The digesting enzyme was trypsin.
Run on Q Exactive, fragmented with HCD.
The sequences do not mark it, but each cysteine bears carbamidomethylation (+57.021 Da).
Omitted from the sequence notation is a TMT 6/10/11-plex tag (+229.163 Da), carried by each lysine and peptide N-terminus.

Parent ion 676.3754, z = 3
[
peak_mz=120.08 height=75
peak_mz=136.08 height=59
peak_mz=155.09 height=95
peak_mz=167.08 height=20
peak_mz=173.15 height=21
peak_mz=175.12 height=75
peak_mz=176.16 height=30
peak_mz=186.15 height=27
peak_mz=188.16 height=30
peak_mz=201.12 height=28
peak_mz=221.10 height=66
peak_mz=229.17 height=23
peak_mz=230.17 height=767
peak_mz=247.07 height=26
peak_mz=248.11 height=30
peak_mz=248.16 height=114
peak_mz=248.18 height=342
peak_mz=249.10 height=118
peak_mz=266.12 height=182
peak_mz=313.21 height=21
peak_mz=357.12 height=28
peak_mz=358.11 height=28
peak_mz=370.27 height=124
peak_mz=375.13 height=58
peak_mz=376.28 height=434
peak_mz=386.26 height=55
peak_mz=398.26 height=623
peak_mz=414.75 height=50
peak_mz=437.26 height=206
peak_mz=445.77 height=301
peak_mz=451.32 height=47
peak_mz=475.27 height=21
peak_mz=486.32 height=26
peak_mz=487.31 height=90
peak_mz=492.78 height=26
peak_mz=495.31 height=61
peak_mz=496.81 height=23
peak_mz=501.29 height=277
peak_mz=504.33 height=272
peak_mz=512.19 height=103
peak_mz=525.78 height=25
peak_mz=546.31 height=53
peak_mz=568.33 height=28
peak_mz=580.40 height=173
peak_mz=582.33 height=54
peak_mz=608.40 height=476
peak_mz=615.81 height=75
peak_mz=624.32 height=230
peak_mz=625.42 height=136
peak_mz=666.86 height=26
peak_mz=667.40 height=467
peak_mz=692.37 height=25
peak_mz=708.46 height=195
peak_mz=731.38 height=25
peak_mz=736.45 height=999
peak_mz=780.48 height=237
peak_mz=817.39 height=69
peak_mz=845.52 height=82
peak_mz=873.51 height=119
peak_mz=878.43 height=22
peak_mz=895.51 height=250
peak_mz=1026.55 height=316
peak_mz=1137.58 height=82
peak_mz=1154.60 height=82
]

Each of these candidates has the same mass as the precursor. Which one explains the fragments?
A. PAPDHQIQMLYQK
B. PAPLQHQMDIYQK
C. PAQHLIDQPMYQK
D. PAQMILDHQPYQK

Option B. Matched b and y ions: 7 for A, 15 for B, 5 for C and 4 for D.

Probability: 99%
Peak labels: 736.45 (b5), 230.17 (cleaved tag), 398.26 (b2), 608.40 (b4), 667.40 (y3), 376.28 (y1), 1026.55 (y6), 501.29 (b7^2+), 504.33 (y2), 895.51 (y5), 780.48 (y4), 624.32 (b9^2+), 437.26 (b6^2+), 708.46 (a5), 266.12 (internal QH), 580.40 (a4), 370.27 (a2), 873.51 (b6), 512.19 (internal HQMD), 487.31 (y2-NH3), 1154.60 (y7), 1137.58 (y7-NH3), 845.52 (a6), 615.81 (b9-NH3^2+), 495.31 (b3), 136.08 (Imm-Y), 375.13 (internal QMD), 247.07 (internal MD), 492.78 (b7-NH3^2+), 486.32 (y2-H2O)